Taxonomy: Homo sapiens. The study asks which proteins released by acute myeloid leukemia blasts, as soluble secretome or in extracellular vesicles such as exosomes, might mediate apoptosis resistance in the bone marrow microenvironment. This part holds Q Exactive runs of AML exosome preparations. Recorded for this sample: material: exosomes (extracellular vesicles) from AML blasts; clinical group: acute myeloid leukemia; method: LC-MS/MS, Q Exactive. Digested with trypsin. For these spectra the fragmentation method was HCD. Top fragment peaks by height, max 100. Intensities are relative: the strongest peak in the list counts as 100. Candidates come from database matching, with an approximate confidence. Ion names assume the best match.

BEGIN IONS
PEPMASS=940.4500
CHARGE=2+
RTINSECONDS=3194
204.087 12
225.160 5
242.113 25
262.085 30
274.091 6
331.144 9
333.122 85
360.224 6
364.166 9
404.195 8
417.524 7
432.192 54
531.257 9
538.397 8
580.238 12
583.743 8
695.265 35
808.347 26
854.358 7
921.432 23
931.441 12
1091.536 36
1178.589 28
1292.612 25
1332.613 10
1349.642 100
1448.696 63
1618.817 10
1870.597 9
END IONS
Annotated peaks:
- y3, 364.166
- y5, 580.238
- y6, 695.265
- y7, 808.347
- y8, 921.432
- y10, 1091.536
- y12, 1292.612
- y13, 1349.642
- y14, 1448.696
- y16, 1618.817
- b2, 262.085
- b3, 333.122
- b4, 432.192
- b5, 531.257
- y13-NH3, 1332.613
- a4, 404.195
- prec-H2O++, 931.441
- C[Carbamidomethyl]AV internal, 331.144
Ranked matches:
1. TC[Carbamidomethyl]AVVGNSGILLDSEC[Carbamidomethyl]GK, probability 99%
Precursor error: +2.1 ppm
Cleavages seen: 11 of 17
Measured neutral mass: 1878.885 Da
Stretches of unproven order: T1-C2, N7-S8, G9-I10, S14-E15, C16-K18